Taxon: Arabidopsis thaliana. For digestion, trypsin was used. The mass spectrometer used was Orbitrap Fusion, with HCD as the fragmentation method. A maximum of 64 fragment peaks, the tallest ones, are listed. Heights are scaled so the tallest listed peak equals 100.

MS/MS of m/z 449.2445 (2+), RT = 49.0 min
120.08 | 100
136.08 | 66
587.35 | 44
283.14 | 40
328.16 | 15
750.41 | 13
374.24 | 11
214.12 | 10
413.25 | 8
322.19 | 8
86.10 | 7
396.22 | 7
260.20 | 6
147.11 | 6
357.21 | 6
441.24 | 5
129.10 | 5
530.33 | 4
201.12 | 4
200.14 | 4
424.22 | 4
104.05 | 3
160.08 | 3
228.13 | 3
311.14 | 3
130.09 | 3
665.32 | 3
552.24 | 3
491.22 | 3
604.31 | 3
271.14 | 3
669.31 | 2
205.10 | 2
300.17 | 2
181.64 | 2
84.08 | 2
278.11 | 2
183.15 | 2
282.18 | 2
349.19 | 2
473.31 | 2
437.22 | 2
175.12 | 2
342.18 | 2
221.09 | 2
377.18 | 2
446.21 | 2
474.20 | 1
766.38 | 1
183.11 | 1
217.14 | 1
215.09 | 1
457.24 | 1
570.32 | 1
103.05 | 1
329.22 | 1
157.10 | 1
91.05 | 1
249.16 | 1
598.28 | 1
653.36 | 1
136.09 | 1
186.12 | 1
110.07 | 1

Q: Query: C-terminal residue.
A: That is lysine (K).

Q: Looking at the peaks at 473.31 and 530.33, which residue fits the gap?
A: The spacing of 57.02 matches glycine (G), whose residue mass is 57.02.

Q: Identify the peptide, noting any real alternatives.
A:
#1 FYGGVNIK, probability 99%

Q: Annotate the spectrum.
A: 147.11: y1, 260.20: y2, 374.24: y3, 473.31: y4, 530.33: y5, 587.35: y6, 750.41: y7, 311.14: b2, 129.10: y1-H2O, 130.09: y1-NH3, 357.21: y3-NH3, 570.32: y6-NH3, 283.14: a2, 157.10: int. GV, 186.12: int. VN-CO, 200.14: int. NI-CO, 214.12: int. VN, 221.09: int. YG, 228.13: int. NI, 271.14: int. GVN, 278.11: int. YGG, 328.16: int. GGVN, 377.18: int. YGGV, 84.08: Imm-K-NH3, 86.10: Imm-L/I, 120.08: Imm-F, 136.08: Imm-Y

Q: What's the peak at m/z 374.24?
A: It is y3 at m/z 374.24: the last 3 residues (NIK), charge 1+.

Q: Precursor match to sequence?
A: Computed m/z 449.2451, giving -1.3 ppm error.

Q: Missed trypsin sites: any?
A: No, none.

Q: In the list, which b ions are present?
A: b2.